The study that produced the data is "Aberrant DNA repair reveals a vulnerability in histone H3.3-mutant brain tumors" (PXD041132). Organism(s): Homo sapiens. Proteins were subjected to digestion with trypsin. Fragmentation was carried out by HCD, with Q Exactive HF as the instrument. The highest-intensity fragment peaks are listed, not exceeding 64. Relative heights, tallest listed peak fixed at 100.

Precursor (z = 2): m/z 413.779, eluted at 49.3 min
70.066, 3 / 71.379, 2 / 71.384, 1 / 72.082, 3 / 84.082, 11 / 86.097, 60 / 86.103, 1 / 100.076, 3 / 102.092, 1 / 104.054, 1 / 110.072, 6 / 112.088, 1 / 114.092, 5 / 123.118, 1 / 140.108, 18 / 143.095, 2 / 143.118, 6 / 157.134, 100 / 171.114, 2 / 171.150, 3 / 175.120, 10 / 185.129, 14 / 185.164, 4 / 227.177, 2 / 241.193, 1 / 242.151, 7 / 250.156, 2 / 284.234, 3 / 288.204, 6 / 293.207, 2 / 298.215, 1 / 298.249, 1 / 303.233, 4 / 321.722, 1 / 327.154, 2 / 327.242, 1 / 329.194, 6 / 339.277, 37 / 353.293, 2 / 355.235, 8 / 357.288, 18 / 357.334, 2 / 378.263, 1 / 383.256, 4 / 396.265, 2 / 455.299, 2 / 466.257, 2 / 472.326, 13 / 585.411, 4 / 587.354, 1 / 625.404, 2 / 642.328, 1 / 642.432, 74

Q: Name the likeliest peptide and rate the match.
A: AIGLK(+56.03)LR
Confidence in the match: 90%

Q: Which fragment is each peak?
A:
175.120,y1
288.204,y2
472.326,y3
585.411,y4
293.207,y4(2+)
642.432,y5
321.722,y5(2+)
378.263,y6(2+)
185.129,b2
242.151,b3
355.235,b4
455.299,y3-NH3
625.404,y5-NH3
157.134,a2
327.242,a4
143.118,internal IG-CO
171.114,internal IG
298.215,internal LK(+56.03)
86.097,imm L/I
112.088,imm R-NH3